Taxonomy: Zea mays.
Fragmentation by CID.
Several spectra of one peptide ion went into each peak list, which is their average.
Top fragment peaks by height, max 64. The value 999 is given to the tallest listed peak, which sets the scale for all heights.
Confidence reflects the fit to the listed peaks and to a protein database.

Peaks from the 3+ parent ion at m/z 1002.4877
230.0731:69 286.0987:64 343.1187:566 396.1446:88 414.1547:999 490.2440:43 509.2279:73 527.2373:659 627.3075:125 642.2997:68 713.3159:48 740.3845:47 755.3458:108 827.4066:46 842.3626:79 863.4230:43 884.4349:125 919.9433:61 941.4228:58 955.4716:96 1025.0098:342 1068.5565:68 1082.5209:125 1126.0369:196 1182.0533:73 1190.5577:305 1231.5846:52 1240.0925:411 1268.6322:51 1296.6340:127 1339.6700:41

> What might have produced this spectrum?
(+42.01)-AGN(+0.98)GAIVESDPLNWGAAAAELAGSHLDEVK (confident)

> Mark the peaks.
230.0731 [int(GN(+0.98)G)], 286.0987 [b3], 343.1187 [b4], 396.1446 [b5-H2O], 414.1547 [b5], 490.2440 [y4], 509.2279 [b6-H2O], 527.2373 [b6], 740.3845 [y6], 755.3458 [b8], 827.4066 [y7], 884.4349 [y8], 919.9433 [y18++], 955.4716 [y9], 1025.0098 [y20++], 1068.5565 [y10], 1082.5209 [y21++], 1126.0369 [y22++], 1182.0533 [y23-NH3++], 1190.5577 [y23++], 1231.5846 [y24-NH3++], 1240.0925 [y24++], 1268.6322 [y12], 1296.6340 [y25++], 1339.6700 [y13]

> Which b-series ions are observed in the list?
b3, b4, b5, b6 and b8.

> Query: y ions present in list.
y4, y6, y7, y8, y9, y10, y12, y13, y18, y20, y21, y22, y23, y24 and y25.

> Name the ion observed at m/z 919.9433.
What appears at m/z 919.9433 is y18++, namely the last 18 residues (NWGAAAAELAGSHLDEVK), charge 2+.